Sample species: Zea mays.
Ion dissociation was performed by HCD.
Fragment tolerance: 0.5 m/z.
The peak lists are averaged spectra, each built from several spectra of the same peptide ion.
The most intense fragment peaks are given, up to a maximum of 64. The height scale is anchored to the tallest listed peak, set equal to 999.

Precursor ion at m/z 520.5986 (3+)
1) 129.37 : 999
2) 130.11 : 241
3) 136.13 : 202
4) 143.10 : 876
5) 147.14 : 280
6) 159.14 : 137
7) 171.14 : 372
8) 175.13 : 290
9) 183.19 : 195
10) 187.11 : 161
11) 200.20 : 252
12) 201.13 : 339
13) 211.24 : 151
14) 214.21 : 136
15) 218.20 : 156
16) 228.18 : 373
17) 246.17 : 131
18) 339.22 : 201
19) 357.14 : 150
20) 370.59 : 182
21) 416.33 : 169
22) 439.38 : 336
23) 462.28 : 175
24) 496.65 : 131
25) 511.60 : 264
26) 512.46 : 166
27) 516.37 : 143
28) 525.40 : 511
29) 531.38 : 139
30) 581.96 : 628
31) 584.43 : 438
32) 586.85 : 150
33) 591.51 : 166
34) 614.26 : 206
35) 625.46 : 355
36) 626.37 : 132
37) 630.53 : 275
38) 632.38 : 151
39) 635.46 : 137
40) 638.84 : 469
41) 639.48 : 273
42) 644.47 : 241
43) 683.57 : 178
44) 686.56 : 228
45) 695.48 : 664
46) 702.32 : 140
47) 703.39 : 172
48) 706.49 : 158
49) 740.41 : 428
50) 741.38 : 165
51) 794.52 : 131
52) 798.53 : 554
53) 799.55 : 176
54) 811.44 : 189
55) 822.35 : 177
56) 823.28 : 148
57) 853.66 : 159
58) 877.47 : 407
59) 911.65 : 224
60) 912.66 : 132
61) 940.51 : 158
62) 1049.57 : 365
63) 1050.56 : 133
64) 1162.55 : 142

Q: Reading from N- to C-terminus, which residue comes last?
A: Arginine, symbol R.

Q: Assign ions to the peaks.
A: y_1 (175.13), y_4 (462.28), y_5 (625.46), y_6 (740.41), y_7 (877.47), y_7++ (439.38), y_9 (1049.57), y_9++ (525.40), y_10 (1162.55), y_10++ (581.96), y_11++ (638.84), y_12++ (695.48), b_2 (171.14), y_12-H2O++ (686.56), b_11-H2O++ (591.51), a_2 (143.10), imm(Y) (136.13), y_5 isotope (626.37), y_6 isotope (741.38), y_9 isotope (1050.56)

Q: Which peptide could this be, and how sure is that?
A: AVLNLGDHDYTVSR
Assignment confidence: 0.99

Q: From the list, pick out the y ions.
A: y1, y4, y5, y6, y7, y9, y10, y11 and y12.

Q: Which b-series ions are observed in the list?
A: b2.

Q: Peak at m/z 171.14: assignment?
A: m/z 171.14 represents b_2, namely the first 2 residues (AV), charge 1+.